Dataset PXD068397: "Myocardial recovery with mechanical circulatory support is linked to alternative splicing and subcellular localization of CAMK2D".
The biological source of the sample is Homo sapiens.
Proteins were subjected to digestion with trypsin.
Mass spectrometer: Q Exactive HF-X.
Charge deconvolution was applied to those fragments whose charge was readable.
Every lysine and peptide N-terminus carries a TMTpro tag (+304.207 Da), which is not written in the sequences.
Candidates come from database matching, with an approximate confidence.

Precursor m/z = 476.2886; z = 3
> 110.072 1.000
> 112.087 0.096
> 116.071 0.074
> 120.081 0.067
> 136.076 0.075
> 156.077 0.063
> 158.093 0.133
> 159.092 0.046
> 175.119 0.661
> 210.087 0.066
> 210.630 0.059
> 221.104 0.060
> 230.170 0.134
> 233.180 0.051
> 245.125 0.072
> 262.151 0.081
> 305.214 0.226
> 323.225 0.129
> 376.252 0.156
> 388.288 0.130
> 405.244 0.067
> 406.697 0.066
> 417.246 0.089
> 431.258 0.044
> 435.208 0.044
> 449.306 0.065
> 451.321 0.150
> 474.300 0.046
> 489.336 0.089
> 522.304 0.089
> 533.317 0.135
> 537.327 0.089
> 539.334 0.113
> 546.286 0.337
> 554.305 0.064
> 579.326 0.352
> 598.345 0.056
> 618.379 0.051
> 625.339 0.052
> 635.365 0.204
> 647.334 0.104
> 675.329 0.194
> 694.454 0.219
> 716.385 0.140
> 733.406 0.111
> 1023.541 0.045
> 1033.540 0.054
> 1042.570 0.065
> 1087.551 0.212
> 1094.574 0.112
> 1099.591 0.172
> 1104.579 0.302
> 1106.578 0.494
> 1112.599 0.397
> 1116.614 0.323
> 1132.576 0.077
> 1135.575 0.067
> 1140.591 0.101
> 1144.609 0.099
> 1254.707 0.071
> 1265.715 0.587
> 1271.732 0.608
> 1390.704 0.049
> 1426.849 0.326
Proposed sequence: AIEDKSR
ID confidence: 99%
Chemical formula: C49[13C]14H109N13[15N]4O19
Calculated mass: 1425.8437 Da
Explained intensity: 22%
Bond coverage: 6 of 6
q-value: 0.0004
From protein: Desmoplakin (DSP, P15924)
Species: Homo sapiens
Observed mass: 1425.844 Da
Order not shown by the fragments: none
Fragment assignments:
- 175.12: y_1
- 262.15: y_2
- 694.45: y_3
- 405.24: y_4++
- 376.25: b_1
- 489.34: b_2
- 618.38: b_3
- 733.41: b_4
- 158.09: y_1-NH3
- 245.13: y_2-NH3
- 1426.85: p
- 112.09: imm(R-NH3)
- 305.21: whole tag